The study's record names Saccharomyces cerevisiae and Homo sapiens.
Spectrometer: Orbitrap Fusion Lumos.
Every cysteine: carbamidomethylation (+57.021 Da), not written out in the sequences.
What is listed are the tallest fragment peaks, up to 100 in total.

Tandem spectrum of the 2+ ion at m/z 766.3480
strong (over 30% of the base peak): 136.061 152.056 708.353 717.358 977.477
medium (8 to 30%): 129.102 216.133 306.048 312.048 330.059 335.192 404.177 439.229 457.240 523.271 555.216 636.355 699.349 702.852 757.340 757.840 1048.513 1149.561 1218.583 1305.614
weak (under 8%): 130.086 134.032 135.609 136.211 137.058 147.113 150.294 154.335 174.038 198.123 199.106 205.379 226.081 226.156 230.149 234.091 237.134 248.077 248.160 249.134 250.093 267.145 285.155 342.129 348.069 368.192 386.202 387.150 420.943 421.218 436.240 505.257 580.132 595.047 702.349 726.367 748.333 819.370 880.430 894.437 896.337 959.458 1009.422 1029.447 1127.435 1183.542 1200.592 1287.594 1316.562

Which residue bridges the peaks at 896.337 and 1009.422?
Difference 113.085, in line with leucine or isoleucine (L/I) (residue mass 113.084).

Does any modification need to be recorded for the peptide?
Yes, specifically phosphorylation on S3.

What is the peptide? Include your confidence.
KSS(+79.97)TAPDEISTSTK (0.90) / KSST(+79.97)APDEISTSTK (0.05)

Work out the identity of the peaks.
147.113 (y(1)); 248.160 (y(2)); 335.192 (y(3)); 436.240 (y(4)); 523.271 (y(5)); 636.355 (y(6)); 880.430 (y(8)); 977.477 (y(9)); 1048.513 (y(10)); 1149.561 (y(11)); 1316.562 (y(12)); 216.133 (b(2)); 555.216 (b(5)); 896.337 (b(8)); 1009.422 (b(9)); 129.102 (y(1)-H2O); 130.086 (y(1)-NH3); 230.149 (y(2)-H2O); 505.257 (y(5)-H2O); 959.458 (y(9)-H2O); 1218.583 (y(12)-H3PO4); 1305.614 (y(13)-H3PO4); 198.123 (b(2)-H2O); 199.106 (b(2)-NH3); 285.155 (b(3)-H3PO4); 386.202 (b(4)-H3PO4); 457.240 (b(5)-H3PO4); 1287.594 (b(13)-H3PO4); 717.358 (prec-H3PO4(2+)); 757.340 (prec-H2O(2+)); 757.840 (prec-NH3(2+)); 342.129 (PDE internal)

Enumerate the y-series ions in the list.
y1, y2, y3, y4, y5, y6, y8, y9, y10, y11 and y12.

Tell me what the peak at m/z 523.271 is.
The identity of the m/z 523.271 peak is y(5): the last 5 residues (STSTK), charge 1+.

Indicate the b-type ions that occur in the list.
b2, b5, b8 and b9.